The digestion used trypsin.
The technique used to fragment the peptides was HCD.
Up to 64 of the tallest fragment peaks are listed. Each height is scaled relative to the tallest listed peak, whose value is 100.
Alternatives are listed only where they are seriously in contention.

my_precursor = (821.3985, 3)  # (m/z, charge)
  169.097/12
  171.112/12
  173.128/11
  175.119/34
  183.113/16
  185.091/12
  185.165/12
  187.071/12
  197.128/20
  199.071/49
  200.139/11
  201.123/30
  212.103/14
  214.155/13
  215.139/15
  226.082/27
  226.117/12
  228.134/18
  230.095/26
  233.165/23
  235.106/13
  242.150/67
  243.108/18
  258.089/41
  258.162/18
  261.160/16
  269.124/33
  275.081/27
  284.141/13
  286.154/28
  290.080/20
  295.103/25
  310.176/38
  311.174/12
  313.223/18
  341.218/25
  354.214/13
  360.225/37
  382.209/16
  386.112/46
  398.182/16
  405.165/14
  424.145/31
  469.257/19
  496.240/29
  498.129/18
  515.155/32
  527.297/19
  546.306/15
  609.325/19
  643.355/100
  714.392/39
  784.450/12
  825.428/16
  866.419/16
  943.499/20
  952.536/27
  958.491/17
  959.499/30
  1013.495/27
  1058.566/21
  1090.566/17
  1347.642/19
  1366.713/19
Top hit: AGIVWVNC[Carbamidomethyl]SQPC[Carbamidomethyl]FTQAPWGGVK (prob. 90%)
Molecular formula: C111H164N30O30S2; Monoisotopic mass: 2461.1671 Da; Share of listed intensity explained: 28%; Precursor neutral mass: 2461.174 Da
Ions assigned: y6 at 643.355 | b3 at 242.150 | y7 at 714.392 | y4 at 360.225 | b4 at 341.218 | y9 at 943.499 | y12 at 1347.642 | b5 at 527.297 | a4 at 313.223 | y10 at 1090.566 | int. PWGG at 398.182 | y8-NH3 at 825.428 | y5 at 546.306 | a3 at 214.155